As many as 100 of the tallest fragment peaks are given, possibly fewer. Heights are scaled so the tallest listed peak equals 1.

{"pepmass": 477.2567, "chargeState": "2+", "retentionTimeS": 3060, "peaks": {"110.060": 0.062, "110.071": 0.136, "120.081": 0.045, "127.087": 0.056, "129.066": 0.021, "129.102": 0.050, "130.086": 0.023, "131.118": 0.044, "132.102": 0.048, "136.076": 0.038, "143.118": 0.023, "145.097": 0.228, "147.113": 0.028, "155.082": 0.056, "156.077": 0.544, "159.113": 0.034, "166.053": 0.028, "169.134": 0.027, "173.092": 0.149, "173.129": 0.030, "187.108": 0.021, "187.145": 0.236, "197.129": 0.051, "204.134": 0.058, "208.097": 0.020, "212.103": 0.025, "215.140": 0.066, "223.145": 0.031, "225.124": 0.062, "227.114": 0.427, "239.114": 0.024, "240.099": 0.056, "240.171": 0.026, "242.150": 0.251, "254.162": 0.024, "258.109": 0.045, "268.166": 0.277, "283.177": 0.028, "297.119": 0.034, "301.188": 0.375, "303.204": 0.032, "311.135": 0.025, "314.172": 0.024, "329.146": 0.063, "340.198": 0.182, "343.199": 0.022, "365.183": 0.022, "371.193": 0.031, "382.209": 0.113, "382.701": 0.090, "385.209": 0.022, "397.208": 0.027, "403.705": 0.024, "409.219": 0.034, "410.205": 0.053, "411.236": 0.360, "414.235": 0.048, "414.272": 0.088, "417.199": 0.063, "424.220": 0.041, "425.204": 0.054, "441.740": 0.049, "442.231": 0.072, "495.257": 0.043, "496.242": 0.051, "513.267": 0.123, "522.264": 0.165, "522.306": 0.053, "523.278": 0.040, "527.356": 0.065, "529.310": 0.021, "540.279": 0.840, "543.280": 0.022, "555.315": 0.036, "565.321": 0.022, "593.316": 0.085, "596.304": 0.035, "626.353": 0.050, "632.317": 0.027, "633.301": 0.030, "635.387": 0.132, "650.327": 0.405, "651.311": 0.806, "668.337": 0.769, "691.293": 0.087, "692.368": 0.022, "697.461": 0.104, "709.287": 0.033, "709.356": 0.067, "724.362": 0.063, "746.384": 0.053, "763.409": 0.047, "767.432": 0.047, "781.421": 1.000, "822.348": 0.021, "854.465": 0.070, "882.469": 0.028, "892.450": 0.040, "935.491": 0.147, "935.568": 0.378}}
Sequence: ATLQEALAH, confident, 99%
Calculated mass: 952.4978 Da | Error: +1.1 ppm | Explained intensity: 68% | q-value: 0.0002 | Order not shown by the fragments: none
Annotated peaks: imm. H 110.071; a2 145.097; b2-18 155.082; y1 156.077; b2 173.092; internal TL-28 187.145; internal TL-18 197.129; internal TL 215.140; y2 227.114; internal QE-18 240.099; internal LQ 242.150; internal QE 258.109; b3-18 268.166; internal QEA-18 311.135; internal EAL 314.172; internal QEA 329.146; y3 340.198; internal TLQ 343.199; internal LQE 371.193; y7-18^2 382.209; y7-17^2 382.701; internal EALA 385.209; b4-17 397.208; y4 411.236; b4 414.235; y8^2 441.740; internal LQEA 442.231; y5-18 522.264; y5 540.279; b5 543.280; b6-18 596.304; y6-18 650.327; y6-17 651.311; y6 668.337; y7-18 763.409; y7 781.421; y8 882.469

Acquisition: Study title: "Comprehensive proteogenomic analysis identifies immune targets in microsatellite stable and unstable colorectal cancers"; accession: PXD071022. Sampled organism(s): Homo sapiens. Conditions of this sample: material: primary tumor tissue (colon); clinical group: gastrointestinal stromal tumor; extract: HLA class I peptides (W6/32 immunoprecipitation). Protease digestion: not performed. The peptides were measured on Orbitrap Ascend.